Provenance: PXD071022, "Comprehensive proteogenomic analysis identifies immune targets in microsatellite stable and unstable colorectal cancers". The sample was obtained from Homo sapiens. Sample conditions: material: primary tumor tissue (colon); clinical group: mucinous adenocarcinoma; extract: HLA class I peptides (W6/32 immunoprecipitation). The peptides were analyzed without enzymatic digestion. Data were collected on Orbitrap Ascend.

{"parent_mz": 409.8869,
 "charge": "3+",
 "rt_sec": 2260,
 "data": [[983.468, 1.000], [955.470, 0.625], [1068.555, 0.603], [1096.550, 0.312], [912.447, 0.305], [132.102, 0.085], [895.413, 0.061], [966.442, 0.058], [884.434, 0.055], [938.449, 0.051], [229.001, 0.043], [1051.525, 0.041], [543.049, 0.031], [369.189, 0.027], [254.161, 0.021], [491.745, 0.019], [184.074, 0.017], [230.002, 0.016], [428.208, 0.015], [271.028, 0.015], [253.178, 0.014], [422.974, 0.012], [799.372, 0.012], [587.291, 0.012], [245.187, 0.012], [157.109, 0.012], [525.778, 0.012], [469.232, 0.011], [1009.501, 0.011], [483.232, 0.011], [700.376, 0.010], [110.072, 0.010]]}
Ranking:
* RPDDRSQGAII - 99%
Modifications: none
Formula: C50H86N18O18
Theoretical neutral mass: 1226.6367 Da
Intensity explained: 78%
Backbone bonds with an ion: 5 of 10
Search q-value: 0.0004
Protein match: Eukaryotic translation initiation factor 4 gamma 1 (EIF4G1, Q04637)
Species: Homo sapiens
Neutral mass: 1226.639 Da
Order taken from the database: R1-P2, D4-Q7, G8-A9
Labelled peaks:
132.10 → y1
245.19 → y2
254.16 → b2
369.19 → b3
428.21 → b7++
983.47 → b9
1096.55 → b10
966.44 → b9-NH3
483.23 → b9-H2O++
955.47 → a9
1068.56 → a10